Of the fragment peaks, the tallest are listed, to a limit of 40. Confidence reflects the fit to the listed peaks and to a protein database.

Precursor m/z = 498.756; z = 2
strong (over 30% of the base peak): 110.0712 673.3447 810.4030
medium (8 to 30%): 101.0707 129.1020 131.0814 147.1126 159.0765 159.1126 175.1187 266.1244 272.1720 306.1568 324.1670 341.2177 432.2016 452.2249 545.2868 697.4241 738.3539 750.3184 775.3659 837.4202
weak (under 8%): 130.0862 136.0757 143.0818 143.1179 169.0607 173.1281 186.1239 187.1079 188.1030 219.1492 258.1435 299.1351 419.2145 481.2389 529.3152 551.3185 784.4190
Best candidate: SVHQIPC[Carbamidomethyl]R, 0.99
Mods: carbamidomethylation on C7
Molecular formula: C41H69N15O12S
Calculated mass: 995.4971 Da
Observed mass: 995.497 Da
Residues the ladder does not order: S1-V2, P6-C7
Labelled peaks: 175.1187 = y1 +R | 432.2016 = y3 +PC[Carbamidomethyl] | 545.2868 = y4 +I | 673.3447 = y5 +Q | 810.4030 = y6 +H | 187.1079 = b2 +SV | 324.1670 = b3 +H | 452.2249 = b4 +Q | 306.1568 = b3-H2O | 159.1126 = a2 | 266.1244 = internal-HQ | 101.0707 = imm(Q) | 110.0712 = imm(H)

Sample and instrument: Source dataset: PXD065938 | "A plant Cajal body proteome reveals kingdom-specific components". Source organism: Nicotiana benthamiana. The study isolates plant Cajal bodies from Nicotiana benthamiana leaves by fluorescence-activated nuclei and particle sorting of coilin-GFP-labelled particles and profiles them by label-free proteomics against nuclear input and negative-control samples. TurboID proximity labelling with Cajal body proteins as baits, against free TurboID, complements the isolated proteome. The deposited runs are search-engine peak list partitions, each pooling spectra from all samples of one experiment. The sample: material: leaf nuclear fractions and isolated Cajal bodies; extract: fluorescence-activated sorted nuclei and particles, crosslink reversed; method: label-free, Orbitrap Exploris 480, top20 HCD; pooled peak list. Peptides were produced with trypsin as the protease. Charge deconvolution was applied to those fragments whose charge was readable.